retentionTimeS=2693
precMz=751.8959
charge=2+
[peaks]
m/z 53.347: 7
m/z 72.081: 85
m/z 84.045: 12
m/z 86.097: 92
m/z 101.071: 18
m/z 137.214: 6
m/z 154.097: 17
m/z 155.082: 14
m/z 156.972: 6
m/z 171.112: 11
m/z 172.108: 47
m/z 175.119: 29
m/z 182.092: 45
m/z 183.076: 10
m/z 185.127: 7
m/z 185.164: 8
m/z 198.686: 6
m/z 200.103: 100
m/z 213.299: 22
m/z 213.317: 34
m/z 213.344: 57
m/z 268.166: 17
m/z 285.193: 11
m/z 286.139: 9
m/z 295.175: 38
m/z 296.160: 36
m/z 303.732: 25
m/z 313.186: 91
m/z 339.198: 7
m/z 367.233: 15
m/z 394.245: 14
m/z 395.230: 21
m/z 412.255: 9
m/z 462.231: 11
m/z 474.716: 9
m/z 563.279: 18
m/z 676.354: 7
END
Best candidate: AIQGM(+15.99)SGALMVPVGR [speculative, 30%]; or AIQGMSGALM(+15.99)VPVGR [speculative, 25%]
Peak labels for the leading candidate: imm(V) (72.081), imm(Q-NH3) (84.045), imm(L/I) (86.097), imm(Q) (101.071), y1+ (175.119), b2+ (185.127), a3+ (285.193), b3-H2O+ (295.175), b3-NH3+ (296.160), b3+ (313.186)

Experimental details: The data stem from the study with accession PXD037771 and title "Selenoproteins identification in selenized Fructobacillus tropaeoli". Sampled organism(s): Fructobacillus tropaeoli. Peptides were generated by digestion with trypsin. Instrument and fragmentation method: Q Exactive HF, HCD.